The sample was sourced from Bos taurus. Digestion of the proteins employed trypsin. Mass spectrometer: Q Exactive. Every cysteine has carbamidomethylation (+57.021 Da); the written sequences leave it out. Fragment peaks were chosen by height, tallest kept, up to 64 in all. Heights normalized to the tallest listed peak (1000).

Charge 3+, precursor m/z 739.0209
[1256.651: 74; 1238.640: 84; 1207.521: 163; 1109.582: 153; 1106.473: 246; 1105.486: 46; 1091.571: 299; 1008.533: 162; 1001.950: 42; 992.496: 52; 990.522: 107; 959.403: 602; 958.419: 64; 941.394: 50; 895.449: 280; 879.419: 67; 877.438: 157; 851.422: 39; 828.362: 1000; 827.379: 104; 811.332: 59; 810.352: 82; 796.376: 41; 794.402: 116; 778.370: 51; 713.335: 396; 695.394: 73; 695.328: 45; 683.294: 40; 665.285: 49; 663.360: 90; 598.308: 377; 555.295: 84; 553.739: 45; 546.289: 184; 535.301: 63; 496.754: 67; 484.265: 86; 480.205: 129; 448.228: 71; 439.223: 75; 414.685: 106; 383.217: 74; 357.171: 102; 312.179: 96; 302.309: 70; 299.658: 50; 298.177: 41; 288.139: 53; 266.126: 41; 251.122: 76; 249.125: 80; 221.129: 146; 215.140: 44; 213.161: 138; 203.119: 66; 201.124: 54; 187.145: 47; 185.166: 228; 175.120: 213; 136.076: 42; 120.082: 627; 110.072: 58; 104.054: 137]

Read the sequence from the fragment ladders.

The precursor at m/z 739.0209 with charge 3+ has a neutral mass of 2214.041 Da.

y ladder (C-terminus first), start = water + proton (19.018):
y1 175.120: +156.102 = R
y2 312.179: +137.059 = H
y3 383.217: +71.038 = A
y4 484.265: +101.048 = T
y5 598.308: +114.043 = N
y6 713.335: +115.027 = D
y7 828.362: +115.027 = perhaps D
y8 959.403: +131.041 = M
y9 1106.473: +147.070 = F
y10 1207.521: +101.048 = T
Subtract the last y ion from the whole peptide (MH+): 1007.53 = a gap, left open

b series read N-terminus first; origin at a proton (1.007):
b2 213.161: +212.154 = a gap that could be L/I + V
b? 535.301: +322.140 = a gap, left open
b? 663.360: +128.059 = Q
b? 794.402: +131.042 = M
b? 895.449: +101.047 = T
b? 1008.533: +113.084 = L/I
b? 1109.582: +101.049 = T
b? 1256.651: +147.069 = F

Together the steps give {212.154}{322.140}QMTLTFM{115.027}DNTAHR, with each open stretch written as its mass. L = Leu or Ile.

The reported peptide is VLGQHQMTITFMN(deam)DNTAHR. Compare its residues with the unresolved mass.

VL weighs 212.152, for the gap of 212.154.
GQH weighs 322.139, for the gap of 322.140.
N(deam) weighs 115.027, for the gap of 115.027.
Calculated mass 2214.031 Da; observed 2214.041 Da.

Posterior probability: 0.99
Matched peaks: 828.362 [y7+], 120.082 [F immonium], 959.403 [y8+], 713.335 [y6+], 598.308 [y5+], 1091.571 [b10-H2O+], 895.449 [b8+], 1106.473 [y9+], 185.166 [a2+], 175.120 [y1+], 546.289 [b10-H2O++], 1207.521 [y10+], 1008.533 [b9+], 877.438 [b8-H2O+], 1109.582 [b10+], 221.129 [internal TF-CO], 213.161 [b2+], 104.054 [M immonium], 480.205 [y8++], 794.402 [b7+], 990.522 [b9-H2O+], 414.685 [y7++], 357.171 [y6++], 312.179 [y2+], 663.360 [b6+], 484.265 [y4+], 555.295 [b10++], 1238.640 [b11-H2O+], 810.352 [y7-H2O+], 249.125 [internal TF], 439.223 [b8-H2O++], 383.217 [y3+], 1256.651 [b11+], 448.228 [b8++], 535.301 [b5+], 811.332 [y7-NH3+], 110.072 [H immonium], 941.394 [y8-H2O+], 299.658 [y5++], 187.145 [internal TI-CO], 695.328 [y6-H2O+], 553.739 [y9++], 215.140 [internal TI], 1001.950 [y17++], 266.126 [internal QH]